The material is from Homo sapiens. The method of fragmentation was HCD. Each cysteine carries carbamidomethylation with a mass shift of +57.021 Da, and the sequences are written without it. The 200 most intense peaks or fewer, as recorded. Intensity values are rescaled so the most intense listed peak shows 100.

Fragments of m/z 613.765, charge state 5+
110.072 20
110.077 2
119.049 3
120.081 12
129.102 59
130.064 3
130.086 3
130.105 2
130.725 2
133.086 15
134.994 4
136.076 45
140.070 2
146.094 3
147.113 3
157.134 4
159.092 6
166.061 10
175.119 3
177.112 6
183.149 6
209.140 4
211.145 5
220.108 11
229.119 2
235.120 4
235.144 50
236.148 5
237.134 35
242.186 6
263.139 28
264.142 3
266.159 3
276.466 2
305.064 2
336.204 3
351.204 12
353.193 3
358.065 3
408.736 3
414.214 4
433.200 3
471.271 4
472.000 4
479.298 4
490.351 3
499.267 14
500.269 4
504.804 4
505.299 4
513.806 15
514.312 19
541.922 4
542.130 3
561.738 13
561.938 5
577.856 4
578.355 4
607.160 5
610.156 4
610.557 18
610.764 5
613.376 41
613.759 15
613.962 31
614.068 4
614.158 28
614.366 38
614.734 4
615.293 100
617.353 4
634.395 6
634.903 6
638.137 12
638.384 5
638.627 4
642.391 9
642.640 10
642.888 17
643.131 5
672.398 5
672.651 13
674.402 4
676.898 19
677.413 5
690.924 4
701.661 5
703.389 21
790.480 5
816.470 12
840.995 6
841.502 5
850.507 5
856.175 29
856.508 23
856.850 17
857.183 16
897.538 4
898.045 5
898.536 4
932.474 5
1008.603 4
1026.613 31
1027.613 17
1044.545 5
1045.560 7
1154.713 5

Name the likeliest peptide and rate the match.
1. YVVHPTSFIKVLWNILKPLISHKFGK 99%

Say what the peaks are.
129.102 y(1)-H2O, 235.144 a(2), 136.076 imm(Y), 237.134 internal-VH, 1026.613 y(9), 613.962 precursor^5+i, 856.175 y(22)^3, 614.158 precursor^5+2i, 263.139 b(2), 856.508 y(22)^3+i, 703.389 y(6), 110.072 imm(H), 514.312 y(9)^2+i, 1027.613 y(9)+i, 856.850 y(22)^3+2i, 857.183 y(22)^3+3i, 513.806 y(9)^2, 613.759 precursor^5, 499.267 b(4), 816.470 y(7), 351.204 y(3), 120.081 imm(F), 840.995 y(14)^2, 183.149 internal-PL-CO, 242.186 internal-IK, 634.395 y(11)^2, 159.092 imm(W), 211.145 internal-PL, 898.045 y(15)^2+i, 1044.545 b(9), 236.148 a(2)+i, 1154.713 y(10), 841.502 y(14)^2+i, 209.140 internal-VH-CO, 1008.603 y(9)-H2O, 897.538 y(15)^2, 577.856 y(10)^2, 471.271 a(4), 235.120 internal-HP, 505.299 y(9)-NH3^2, 578.355 y(10)^2+i, 500.269 b(4)+i, 610.156 precursor-H2O^5, 479.298 y(4), 414.214 internal-LWN, 504.804 y(9)-H2O^2, 264.142 b(2)+i, 147.113 y(1), 266.159 internal-HK, 353.193 internal-SHK, 408.736 y(7)^2, 130.086 y(1)-NH3, 336.204 internal-VVH, 130.105 y(1)-H2O+i

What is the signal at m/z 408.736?
For m/z 408.736, the assignment is y(7)^2: the last 7 residues (ISHKFGK), charge 2+.

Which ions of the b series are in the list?
b2, b4 and b9.

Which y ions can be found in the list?
y1, y3, y4, y6, y7, y9, y10, y11, y14, y15 and y22.